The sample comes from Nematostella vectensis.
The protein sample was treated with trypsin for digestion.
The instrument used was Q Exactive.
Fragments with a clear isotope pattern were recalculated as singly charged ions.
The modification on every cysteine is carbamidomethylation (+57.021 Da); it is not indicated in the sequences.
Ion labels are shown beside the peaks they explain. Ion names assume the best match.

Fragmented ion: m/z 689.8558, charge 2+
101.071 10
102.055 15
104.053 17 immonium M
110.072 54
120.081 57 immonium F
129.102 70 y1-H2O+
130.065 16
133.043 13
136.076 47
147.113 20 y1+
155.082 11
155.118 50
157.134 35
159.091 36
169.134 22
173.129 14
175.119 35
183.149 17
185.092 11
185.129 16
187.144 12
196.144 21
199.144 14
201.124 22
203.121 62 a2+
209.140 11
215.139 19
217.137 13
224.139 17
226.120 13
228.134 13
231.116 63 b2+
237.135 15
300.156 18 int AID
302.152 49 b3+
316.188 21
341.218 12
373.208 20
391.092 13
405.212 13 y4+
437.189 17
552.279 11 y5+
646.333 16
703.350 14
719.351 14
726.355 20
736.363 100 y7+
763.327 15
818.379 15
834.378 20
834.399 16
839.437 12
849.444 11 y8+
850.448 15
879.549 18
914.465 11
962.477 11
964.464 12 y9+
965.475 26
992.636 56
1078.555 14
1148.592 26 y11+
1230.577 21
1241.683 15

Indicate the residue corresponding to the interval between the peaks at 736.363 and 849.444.
A gap of 113.081 fits leucine or isoleucine (L/I), residue mass 113.084.

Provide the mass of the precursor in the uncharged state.
With 1.00728 as the proton mass, (m/z − 1.00728) × 2 = 1377.697 Da.

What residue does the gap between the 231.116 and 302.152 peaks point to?
The spacing of 71.036 matches alanine (A), whose residue mass is 71.037.

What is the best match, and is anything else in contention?
VMAIDLPSFGNSK (prob. 0.99)